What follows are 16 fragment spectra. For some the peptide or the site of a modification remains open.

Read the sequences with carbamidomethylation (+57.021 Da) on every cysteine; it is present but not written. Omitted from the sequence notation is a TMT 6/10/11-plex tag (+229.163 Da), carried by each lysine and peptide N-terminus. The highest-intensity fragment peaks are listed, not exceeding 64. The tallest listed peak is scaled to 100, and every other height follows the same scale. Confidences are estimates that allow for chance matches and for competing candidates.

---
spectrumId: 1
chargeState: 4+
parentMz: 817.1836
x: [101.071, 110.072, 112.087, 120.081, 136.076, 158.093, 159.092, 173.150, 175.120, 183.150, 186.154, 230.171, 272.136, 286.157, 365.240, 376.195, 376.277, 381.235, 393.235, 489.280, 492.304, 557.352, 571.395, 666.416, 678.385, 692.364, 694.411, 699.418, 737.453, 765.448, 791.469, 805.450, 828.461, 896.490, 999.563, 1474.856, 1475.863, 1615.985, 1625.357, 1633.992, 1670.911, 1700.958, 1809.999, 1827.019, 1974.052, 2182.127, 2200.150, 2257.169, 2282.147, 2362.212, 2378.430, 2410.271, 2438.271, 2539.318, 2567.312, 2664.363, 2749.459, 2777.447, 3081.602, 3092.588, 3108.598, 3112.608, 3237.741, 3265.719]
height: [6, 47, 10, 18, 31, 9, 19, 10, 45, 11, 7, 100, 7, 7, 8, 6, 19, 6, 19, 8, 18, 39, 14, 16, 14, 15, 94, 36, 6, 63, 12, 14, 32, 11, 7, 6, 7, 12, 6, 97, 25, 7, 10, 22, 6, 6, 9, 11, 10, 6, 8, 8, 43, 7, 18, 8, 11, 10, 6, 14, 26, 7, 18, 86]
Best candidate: VLDHAMIGPEGTDNCHKFVDILGLR (high)
What each peak is: 230.171 -> whole tag, 694.411 -> b4, 3265.719 -> prec, 765.448 -> b5, 110.072 -> imm(H), 175.120 -> y1, 557.352 -> b3, 120.081 -> imm(F), 666.416 -> a4, 571.395 -> y5, 896.490 -> b6, 2257.169 -> y18, 112.087 -> imm(R-NH3), 158.093 -> y1-NH3, 2200.150 -> y17, 1700.958 -> y12, 1974.052 -> y15, 2182.127 -> y17-H2O, 737.453 -> a5

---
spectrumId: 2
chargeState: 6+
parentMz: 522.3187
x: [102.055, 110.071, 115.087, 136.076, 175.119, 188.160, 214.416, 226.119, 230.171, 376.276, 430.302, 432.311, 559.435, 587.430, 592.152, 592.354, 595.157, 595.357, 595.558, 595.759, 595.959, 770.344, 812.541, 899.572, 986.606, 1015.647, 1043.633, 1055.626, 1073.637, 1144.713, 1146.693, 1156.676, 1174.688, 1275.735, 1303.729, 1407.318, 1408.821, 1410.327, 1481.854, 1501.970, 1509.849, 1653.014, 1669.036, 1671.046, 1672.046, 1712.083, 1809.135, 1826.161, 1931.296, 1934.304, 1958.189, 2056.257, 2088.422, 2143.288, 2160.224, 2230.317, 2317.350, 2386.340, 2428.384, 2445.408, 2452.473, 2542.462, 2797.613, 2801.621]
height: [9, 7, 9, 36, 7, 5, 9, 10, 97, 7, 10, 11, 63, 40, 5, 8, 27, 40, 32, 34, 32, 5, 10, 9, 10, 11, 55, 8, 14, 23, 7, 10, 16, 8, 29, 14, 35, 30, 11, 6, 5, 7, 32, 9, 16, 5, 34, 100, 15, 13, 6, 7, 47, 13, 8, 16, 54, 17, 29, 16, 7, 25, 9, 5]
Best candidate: KPQSSSTEPARKPGQKEK (very high)
What each peak is: 1826.161 -> y10, 230.171 -> whole tag, 559.435 -> a1, 1043.633 -> prec+++, 2317.350 -> y15, 587.430 -> b1, 1809.135 -> y10-NH3, 1303.729 -> b8, 2428.384 -> y16-NH3, 2542.462 -> y17, 1144.713 -> y6, 2230.317 -> y14, 1174.688 -> b7, 2445.408 -> y16, 1073.637 -> b6, 2143.288 -> y13, 226.119 -> int(PQ), 986.606 -> b5, 1156.676 -> b7-H2O, 812.541 -> b3, 899.572 -> b4, 102.055 -> imm(E), 1055.626 -> b6-H2O, 1275.735 -> a8, 2056.257 -> y12, 1146.693 -> a7, 376.276 -> y1, 1501.970 -> y7, 1712.083 -> y9-NH3

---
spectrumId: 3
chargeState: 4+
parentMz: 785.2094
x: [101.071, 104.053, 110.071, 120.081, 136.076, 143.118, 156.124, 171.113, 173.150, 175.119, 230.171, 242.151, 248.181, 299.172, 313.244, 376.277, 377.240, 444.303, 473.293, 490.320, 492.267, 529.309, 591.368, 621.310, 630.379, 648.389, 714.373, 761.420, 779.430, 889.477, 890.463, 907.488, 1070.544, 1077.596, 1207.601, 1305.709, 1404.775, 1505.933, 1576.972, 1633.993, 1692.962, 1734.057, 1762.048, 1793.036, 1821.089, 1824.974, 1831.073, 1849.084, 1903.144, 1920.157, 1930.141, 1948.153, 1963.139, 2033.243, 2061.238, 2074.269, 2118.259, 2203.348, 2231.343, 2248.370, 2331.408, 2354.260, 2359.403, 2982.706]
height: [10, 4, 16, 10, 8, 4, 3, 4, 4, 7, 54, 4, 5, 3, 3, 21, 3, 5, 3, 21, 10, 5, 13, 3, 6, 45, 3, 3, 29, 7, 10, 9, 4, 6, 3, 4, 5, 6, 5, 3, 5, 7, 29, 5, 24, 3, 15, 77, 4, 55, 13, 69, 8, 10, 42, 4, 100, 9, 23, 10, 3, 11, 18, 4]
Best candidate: FDEGKLKAGQSVIGLQMGTNK (very high)
What each peak is: 2118.259 -> b14, 1849.084 -> b11, 1948.153 -> b12, 1920.157 -> a12, 230.171 -> whole tag, 648.389 -> y4, 2061.238 -> b13, 779.430 -> y5, 1762.048 -> b10, 1821.089 -> a11, 2231.343 -> b15, 376.277 -> y1, 490.320 -> y2, 2359.403 -> b16, 1831.073 -> b11-H2O, 591.368 -> y3, 1930.141 -> b12-H2O, 101.071 -> imm(Q), 2033.243 -> a13, 890.463 -> y6-NH3, 120.081 -> imm(F), 492.267 -> b2, 907.488 -> y6, 2203.348 -> a15, 1734.057 -> a10, 889.477 -> y6-H2O, 1077.596 -> y8, 1505.933 -> b7, 630.379 -> y4-H2O, 1576.972 -> b8, 104.053 -> imm(M), 143.118 -> int(IG-CO), 242.151 -> int(LQ), 171.113 -> int(IG), 377.240 -> b1, 1633.993 -> b9, 299.172 -> int(GLQ), 2331.408 -> a16, 473.293 -> y2-NH3, 621.310 -> b3, 761.420 -> y5-H2O

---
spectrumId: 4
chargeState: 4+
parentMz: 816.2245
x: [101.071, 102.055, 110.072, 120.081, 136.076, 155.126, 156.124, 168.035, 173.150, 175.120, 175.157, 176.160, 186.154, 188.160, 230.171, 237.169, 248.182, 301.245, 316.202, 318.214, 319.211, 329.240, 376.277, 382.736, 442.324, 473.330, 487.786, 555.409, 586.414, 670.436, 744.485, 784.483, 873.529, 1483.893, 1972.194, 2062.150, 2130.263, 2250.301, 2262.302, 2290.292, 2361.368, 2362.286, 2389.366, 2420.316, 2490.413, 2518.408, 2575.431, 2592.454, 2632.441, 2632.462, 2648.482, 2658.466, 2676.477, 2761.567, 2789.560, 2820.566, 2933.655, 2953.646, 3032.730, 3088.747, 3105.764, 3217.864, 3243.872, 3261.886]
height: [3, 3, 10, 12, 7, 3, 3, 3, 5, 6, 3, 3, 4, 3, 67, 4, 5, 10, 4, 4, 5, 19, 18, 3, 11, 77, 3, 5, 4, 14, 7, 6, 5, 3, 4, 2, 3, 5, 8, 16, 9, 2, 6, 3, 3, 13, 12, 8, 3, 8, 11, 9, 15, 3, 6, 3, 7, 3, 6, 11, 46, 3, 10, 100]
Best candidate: VLLDNVENKMKGTCVEGTIPK (very high)
What each peak is: 3261.886 -> prec, 473.330 -> y2, 230.171 -> whole tag, 329.240 -> b1, 376.277 -> y1, 2290.292 -> b14, 2676.477 -> b18, 670.436 -> b4, 2518.408 -> b16, 2575.431 -> b17, 442.324 -> b2, 2648.482 -> a18, 301.245 -> a1, 2658.466 -> b18-H2O, 2361.368 -> a15, 2262.302 -> a14, 2592.454 -> y17, 744.485 -> y5, 2933.655 -> y20, 2389.366 -> b15, 2789.560 -> b19, 784.483 -> b5, 2250.301 -> y14, 873.529 -> y6, 555.409 -> b3, 586.414 -> y3, 237.169 -> y2++, 1972.194 -> b11, 2761.567 -> a19, 1483.893 -> b9, 2490.413 -> a16, 2130.263 -> b13, 2820.566 -> y19, 102.055 -> imm(E)

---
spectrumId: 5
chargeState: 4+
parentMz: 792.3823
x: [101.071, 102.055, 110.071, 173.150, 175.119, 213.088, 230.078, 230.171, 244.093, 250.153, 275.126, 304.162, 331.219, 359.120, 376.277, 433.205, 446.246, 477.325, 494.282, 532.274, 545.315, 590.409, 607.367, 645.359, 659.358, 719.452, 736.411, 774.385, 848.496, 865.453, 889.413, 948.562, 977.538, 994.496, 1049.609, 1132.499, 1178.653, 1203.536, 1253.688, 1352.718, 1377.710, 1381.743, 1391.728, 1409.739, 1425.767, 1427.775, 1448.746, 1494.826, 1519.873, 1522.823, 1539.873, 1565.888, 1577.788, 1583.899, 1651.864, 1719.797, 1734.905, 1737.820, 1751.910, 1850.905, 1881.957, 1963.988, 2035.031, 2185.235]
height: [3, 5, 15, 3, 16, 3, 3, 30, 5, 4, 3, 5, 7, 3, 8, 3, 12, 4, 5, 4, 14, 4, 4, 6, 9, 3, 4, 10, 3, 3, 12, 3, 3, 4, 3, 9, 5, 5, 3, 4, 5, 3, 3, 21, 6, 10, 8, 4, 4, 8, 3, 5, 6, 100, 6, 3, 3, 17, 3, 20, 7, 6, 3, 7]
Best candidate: SEVNDDQDAILCEASCQKWFHR (very high)
What each peak is: 230.171 -> whole tag, 1850.905 -> y12, 1737.820 -> y11, 175.119 -> y1, 110.071 -> imm(H), 545.315 -> b3, 889.413 -> b6, 446.246 -> b2, 774.385 -> b5, 659.358 -> b4, 1132.499 -> b8, 1448.746 -> y9, 1577.788 -> y10, 1963.988 -> y13, 1377.710 -> y8, 102.055 -> imm(E), 1203.536 -> b9, 2035.031 -> y14, 101.071 -> imm(Q), 1719.797 -> y11-H2O, 359.120 -> int(DDQ)

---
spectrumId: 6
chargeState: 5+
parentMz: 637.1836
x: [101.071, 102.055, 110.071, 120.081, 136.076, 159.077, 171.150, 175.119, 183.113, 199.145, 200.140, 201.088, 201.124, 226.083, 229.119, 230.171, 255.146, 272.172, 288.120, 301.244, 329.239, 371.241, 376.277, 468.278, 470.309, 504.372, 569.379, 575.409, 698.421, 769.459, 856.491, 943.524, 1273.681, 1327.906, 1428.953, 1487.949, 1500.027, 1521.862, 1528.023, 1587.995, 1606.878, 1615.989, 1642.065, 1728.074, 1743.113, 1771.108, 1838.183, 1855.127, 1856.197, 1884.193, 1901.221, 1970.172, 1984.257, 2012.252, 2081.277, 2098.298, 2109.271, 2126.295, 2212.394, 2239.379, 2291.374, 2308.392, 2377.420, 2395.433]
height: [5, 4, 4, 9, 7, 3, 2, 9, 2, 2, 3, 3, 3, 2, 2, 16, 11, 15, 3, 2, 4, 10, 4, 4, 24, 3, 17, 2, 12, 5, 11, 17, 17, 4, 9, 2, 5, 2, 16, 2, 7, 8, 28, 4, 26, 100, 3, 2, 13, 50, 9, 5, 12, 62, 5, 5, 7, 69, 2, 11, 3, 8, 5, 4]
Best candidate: VIGKGGKTVNELQNLSSAEVVVPR (very high)
What each peak is: 1771.108 -> b11, 2126.295 -> b14, 2012.252 -> b13, 1884.193 -> b12, 1642.065 -> b10, 1743.113 -> a11, 470.309 -> y4, 569.379 -> y5, 943.524 -> y9, 1528.023 -> b9, 230.171 -> whole tag, 272.172 -> y2, 1856.197 -> a12, 1984.257 -> a13, 698.421 -> y6, 255.146 -> y2-NH3, 856.491 -> y8, 2239.379 -> b15, 371.241 -> y3, 1428.953 -> b8, 175.119 -> y1, 2308.392 -> b16-H2O, 2109.271 -> b14-NH3, 2098.298 -> a14, 1500.027 -> a9, 769.459 -> y7, 101.071 -> imm(Q), 2395.433 -> b17-H2O, 102.055 -> imm(E), 1327.906 -> b7, 329.239 -> b1, 159.077 -> int(SA), 201.088 -> int(AE), 288.120 -> int(SAE), 201.124 -> int(TV), 229.119 -> int(EV), 171.150 -> int(VV-CO), 199.145 -> int(VV), 183.113 -> int(TV-H2O), 301.244 -> a1

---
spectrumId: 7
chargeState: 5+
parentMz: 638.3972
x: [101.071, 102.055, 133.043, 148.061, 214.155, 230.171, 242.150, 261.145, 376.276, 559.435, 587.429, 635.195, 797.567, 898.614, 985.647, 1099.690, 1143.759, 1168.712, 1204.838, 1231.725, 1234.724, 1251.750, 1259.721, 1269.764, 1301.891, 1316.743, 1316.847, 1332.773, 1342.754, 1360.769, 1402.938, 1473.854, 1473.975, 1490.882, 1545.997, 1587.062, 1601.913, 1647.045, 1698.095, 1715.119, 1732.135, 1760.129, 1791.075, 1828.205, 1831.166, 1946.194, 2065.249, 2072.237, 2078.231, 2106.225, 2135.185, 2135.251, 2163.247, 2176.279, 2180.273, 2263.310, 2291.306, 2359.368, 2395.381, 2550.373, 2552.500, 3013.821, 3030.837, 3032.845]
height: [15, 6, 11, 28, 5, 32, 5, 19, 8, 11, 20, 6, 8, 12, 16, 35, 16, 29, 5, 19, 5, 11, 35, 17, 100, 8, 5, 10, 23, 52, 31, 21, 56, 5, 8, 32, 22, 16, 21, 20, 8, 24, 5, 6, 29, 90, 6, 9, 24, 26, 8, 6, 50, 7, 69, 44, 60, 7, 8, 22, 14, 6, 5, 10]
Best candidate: KPLTSNCTIQIATPGKGKK (very high)
What each peak is: 1301.891 -> y6, 1473.975 -> y8, 1360.769 -> b8, 1099.690 -> b6, 1259.721 -> b7, 230.171 -> whole tag, 1587.062 -> y9, 1402.938 -> y7, 1342.754 -> b8-H2O, 1601.913 -> b10, 1698.095 -> y10-NH3, 1473.854 -> b9, 587.429 -> b1, 1715.119 -> y10, 1231.725 -> a7, 985.647 -> b5, 101.071 -> imm(Q), 898.614 -> b4, 133.043 -> imm(C(cam)), 559.435 -> a1, 1332.773 -> a8, 797.567 -> b3, 376.276 -> y1, 1828.205 -> y11, 242.150 -> int(IQ), 1204.838 -> y5, 214.155 -> int(IQ-CO)

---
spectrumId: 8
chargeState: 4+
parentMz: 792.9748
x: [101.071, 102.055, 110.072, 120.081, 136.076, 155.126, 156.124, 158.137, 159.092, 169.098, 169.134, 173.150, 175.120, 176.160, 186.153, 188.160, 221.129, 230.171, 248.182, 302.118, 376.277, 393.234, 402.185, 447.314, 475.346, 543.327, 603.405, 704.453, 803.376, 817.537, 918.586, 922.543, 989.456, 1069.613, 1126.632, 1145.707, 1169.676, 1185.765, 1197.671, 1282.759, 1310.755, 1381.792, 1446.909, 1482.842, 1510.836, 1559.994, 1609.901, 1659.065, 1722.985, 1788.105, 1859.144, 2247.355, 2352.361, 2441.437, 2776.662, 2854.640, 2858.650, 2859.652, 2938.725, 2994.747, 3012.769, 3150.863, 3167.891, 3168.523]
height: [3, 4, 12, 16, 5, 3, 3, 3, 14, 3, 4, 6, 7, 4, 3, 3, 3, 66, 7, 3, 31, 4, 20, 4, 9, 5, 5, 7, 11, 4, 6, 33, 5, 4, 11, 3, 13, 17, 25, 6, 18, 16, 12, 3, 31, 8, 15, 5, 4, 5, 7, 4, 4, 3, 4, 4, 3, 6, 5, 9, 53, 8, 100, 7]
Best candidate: YGKDFGAIAEVIGNKTLTQVK (very high)
What each peak is: 230.171 -> whole tag, 922.543 -> b4, 1510.836 -> b10, 376.277 -> y1, 1197.671 -> b7, 1310.755 -> b8, 120.081 -> imm(F), 1381.792 -> b9, 1609.901 -> b11, 1169.676 -> a7, 1446.909 -> y9, 1126.632 -> b6, 475.346 -> y2, 1559.994 -> y10, 1859.144 -> y13, 704.453 -> y4, 918.586 -> y6, 1282.759 -> a8, 603.405 -> y3, 136.076 -> imm(Y), 1659.065 -> y11, 1788.105 -> y12, 2352.361 -> b16, 817.537 -> y5, 2247.355 -> y17, 1069.613 -> b5, 1722.985 -> b12, 393.234 -> b1, 2776.662 -> y20, 102.055 -> imm(E), 1482.842 -> a10, 101.071 -> imm(Q)

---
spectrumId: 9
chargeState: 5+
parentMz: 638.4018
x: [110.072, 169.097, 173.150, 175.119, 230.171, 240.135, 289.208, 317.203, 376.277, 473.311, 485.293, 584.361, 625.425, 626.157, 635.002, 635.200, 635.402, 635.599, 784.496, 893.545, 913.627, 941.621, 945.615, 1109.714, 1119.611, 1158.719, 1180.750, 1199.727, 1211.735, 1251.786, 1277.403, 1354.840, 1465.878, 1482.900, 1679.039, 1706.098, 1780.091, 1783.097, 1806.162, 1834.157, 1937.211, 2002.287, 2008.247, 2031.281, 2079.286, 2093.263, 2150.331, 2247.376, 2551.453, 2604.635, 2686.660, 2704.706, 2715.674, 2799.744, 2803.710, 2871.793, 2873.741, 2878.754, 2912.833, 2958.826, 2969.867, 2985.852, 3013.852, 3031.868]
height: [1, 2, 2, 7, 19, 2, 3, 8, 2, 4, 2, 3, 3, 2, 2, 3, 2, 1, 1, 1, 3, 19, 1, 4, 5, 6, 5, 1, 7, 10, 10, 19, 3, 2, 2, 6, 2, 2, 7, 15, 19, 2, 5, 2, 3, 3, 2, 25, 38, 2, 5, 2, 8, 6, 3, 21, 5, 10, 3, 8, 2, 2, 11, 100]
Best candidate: SPAVKPAAAPKQPVGGGQKLLTR (very high)
What each peak is: 2247.376 -> y18, 2871.793 -> y22, 941.621 -> b5, 1354.840 -> y11, 1937.211 -> y14, 230.171 -> whole tag, 1834.157 -> b12, 3013.852 -> b22, 1251.786 -> b9, 317.203 -> b1, 175.119 -> y1, 1806.162 -> a12, 1706.098 -> b11, 1158.719 -> y9, 2799.744 -> b20, 1180.750 -> b8, 2686.660 -> b19, 2008.247 -> y15, 1109.714 -> b7, 913.627 -> a5, 2912.833 -> b21, 289.208 -> a1, 584.361 -> b4, 2079.286 -> y16, 635.200 -> prec-NH3^5 iso1, 625.425 -> int(PAVK), 1465.878 -> y12-NH3, 2150.331 -> y17, 240.135 -> int(PAA), 485.293 -> b3, 635.402 -> prec-NH3^5 iso2, 169.097 -> int(PA), 635.002 -> prec-NH3^5, 2604.635 -> y19, 1482.900 -> y12, 635.599 -> prec-NH3^5 iso3

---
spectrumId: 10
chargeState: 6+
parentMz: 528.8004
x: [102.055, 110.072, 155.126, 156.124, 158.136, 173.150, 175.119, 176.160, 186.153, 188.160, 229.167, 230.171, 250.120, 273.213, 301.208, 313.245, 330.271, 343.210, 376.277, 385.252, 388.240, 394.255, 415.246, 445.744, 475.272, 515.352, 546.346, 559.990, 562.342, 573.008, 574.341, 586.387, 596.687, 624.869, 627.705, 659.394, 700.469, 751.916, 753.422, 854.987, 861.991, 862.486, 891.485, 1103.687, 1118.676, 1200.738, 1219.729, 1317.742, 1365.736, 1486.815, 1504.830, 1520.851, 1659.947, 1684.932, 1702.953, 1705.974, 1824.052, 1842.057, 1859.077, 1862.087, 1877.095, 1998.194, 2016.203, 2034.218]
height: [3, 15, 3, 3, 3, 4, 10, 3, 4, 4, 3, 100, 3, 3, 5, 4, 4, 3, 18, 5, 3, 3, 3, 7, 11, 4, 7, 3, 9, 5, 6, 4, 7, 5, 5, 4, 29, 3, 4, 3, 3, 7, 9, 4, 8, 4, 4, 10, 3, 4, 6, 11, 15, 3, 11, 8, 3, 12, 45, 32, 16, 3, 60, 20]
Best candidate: unidentified

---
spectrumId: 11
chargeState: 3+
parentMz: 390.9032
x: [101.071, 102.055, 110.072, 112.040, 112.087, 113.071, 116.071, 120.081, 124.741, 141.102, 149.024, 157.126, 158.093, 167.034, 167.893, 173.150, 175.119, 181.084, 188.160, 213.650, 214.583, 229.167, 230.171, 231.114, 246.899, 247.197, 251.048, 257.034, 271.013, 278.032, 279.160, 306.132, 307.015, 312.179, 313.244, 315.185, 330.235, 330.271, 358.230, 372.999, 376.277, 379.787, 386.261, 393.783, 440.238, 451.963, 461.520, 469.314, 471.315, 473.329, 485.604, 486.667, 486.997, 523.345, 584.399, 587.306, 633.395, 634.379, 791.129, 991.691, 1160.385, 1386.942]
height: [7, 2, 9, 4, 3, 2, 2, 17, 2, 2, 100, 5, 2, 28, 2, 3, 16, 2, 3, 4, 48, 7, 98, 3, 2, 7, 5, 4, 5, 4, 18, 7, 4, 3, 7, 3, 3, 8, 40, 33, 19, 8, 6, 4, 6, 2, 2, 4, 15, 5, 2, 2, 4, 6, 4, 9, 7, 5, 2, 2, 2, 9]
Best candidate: QILFQHR (high)
What each peak is: 230.171 -> whole tag, 358.230 -> b1, 120.081 -> imm(F), 175.119 -> y1, 471.315 -> b2, 110.072 -> imm(H), 587.306 -> y4, 101.071 -> imm(Q), 440.238 -> y3, 584.399 -> b3, 330.235 -> a1, 112.087 -> imm(R-NH3), 312.179 -> y2, 158.093 -> y1-NH3

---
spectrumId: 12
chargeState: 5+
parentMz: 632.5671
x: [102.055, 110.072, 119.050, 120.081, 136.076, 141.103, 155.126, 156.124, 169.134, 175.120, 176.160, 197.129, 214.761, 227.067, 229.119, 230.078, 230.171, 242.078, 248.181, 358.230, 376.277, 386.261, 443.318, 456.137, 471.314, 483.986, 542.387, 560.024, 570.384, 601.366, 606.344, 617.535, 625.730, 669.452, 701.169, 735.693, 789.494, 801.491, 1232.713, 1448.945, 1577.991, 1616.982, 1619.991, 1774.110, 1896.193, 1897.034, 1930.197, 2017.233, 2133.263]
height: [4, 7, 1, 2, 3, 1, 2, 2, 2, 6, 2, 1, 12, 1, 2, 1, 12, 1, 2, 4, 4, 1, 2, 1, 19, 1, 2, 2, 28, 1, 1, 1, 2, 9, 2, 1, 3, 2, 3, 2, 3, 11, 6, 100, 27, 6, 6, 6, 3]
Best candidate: GALVVEDNDSGVPVEETKKQK (very high)
What each peak is: 1774.110 -> y9, 570.384 -> b4, 471.314 -> b3, 230.171 -> whole tag, 669.452 -> b5, 1930.197 -> y11, 2017.233 -> y12, 376.277 -> y1, 102.055 -> imm(E), 358.230 -> b2, 1577.991 -> y7, 789.494 -> y7++, 1448.945 -> y6, 169.134 -> int(VP-CO), 542.387 -> a4, 229.119 -> int(VE), 443.318 -> a3, 197.129 -> int(VP), 230.078 -> int(DN)

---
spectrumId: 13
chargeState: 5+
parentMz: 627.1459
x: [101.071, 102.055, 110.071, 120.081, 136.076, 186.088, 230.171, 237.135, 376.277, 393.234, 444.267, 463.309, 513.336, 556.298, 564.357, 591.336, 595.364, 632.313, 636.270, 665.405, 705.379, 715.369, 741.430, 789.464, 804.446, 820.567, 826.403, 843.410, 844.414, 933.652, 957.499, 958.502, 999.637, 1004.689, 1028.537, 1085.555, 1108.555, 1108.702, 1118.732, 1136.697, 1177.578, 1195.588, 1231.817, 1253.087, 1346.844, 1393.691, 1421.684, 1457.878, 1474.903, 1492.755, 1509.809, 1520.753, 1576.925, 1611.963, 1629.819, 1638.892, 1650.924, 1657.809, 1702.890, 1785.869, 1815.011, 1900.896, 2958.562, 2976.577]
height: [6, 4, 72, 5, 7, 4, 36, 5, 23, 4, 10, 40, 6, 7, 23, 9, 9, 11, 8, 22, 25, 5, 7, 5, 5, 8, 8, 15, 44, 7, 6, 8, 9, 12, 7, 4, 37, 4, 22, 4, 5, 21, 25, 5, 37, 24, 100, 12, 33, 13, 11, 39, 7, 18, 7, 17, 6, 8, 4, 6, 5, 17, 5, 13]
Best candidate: CMDKDSPEVHQDLNALKSK (very high)
What each peak is: 1421.684 -> b8, 110.071 -> imm(H), 463.309 -> y2, 1520.753 -> b9, 1346.844 -> y8, 1108.555 -> b5, 230.171 -> whole tag, 1474.903 -> y9, 1231.817 -> y7, 1393.691 -> a8, 376.277 -> y1, 1118.732 -> y6, 1195.588 -> b6, 1611.963 -> y10, 1900.896 -> b12, 1492.755 -> a9, 1004.689 -> y5, 1457.878 -> y9-NH3, 820.567 -> y3, 1657.809 -> b10, 636.270 -> b3, 1629.819 -> a10, 933.652 -> y4, 101.071 -> imm(Q), 1785.869 -> b11, 237.135 -> int(VH), 1177.578 -> b6-H2O, 102.055 -> imm(E), 186.088 -> int(NA)

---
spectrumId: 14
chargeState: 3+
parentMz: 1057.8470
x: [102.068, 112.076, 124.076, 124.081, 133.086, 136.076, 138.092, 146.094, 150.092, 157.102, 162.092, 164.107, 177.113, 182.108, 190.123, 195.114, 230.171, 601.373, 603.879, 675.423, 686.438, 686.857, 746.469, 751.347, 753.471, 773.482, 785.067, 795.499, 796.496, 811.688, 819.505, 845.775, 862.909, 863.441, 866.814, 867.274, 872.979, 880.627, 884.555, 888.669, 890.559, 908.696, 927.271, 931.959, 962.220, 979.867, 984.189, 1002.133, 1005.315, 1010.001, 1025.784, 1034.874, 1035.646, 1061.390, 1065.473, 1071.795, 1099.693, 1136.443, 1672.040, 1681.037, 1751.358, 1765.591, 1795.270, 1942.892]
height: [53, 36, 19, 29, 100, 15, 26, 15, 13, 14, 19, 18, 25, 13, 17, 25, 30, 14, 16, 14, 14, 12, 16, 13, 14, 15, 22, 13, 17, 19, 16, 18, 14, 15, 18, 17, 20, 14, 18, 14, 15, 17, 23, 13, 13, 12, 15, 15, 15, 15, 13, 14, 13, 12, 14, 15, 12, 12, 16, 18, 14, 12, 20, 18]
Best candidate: unidentified

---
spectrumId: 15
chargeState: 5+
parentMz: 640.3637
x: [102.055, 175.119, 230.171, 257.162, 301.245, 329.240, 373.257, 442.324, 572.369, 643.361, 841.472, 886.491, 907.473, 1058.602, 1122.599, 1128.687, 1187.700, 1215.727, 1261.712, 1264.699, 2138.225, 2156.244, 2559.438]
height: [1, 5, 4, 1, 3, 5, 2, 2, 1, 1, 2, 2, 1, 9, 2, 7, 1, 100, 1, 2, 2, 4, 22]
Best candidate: unknown

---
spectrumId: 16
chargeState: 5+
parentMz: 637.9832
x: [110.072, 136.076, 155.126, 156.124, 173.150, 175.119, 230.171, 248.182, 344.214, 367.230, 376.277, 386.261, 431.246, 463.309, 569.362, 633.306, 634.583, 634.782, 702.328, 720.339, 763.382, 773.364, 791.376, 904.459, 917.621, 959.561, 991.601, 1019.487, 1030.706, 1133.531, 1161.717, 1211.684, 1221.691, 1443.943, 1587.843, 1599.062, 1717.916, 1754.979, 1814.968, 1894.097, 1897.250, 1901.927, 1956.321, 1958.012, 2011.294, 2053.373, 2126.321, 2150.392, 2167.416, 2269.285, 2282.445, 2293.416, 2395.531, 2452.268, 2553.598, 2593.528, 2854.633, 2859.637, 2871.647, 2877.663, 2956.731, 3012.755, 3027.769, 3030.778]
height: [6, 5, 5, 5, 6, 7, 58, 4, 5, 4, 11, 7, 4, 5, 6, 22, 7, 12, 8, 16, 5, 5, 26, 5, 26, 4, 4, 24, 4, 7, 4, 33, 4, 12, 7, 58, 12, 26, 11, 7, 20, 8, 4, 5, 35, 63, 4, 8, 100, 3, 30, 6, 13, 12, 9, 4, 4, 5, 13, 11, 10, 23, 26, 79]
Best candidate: NSSDSAIDNPKPNKLPKSK (very high)
What each peak is: 2167.416 -> y11, 2053.373 -> y10, 230.171 -> whole tag, 1599.062 -> y8, 2282.445 -> y12, 917.621 -> y4, 791.376 -> b6, 1019.487 -> b8, 633.306 -> b4, 720.339 -> b5, 2395.531 -> y13, 634.782 -> prec-NH3^5 iso1, 376.277 -> y1, 2553.598 -> y15, 702.328 -> b5-H2O, 2150.392 -> y11-NH3, 1587.843 -> b11, 1133.531 -> b9, 634.583 -> prec-NH3^5, 569.362 -> int(NPK), 344.214 -> b1, 463.309 -> y2, 763.382 -> a6, 773.364 -> b6-H2O, 904.459 -> b7, 1030.706 -> y5, 431.246 -> b2, 1956.321 -> y9, 2269.285 -> b15

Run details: The material is from Homo sapiens. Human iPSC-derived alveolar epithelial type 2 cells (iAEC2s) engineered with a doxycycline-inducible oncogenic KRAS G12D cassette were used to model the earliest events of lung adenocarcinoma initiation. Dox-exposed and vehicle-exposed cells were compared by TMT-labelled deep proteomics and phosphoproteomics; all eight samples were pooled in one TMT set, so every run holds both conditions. The proteins had been digested by trypsin. Instrument = Q Exactive HF-X. Multiply charged fragments may be listed at their singly charged m/z, since the data were charge-deconvoluted.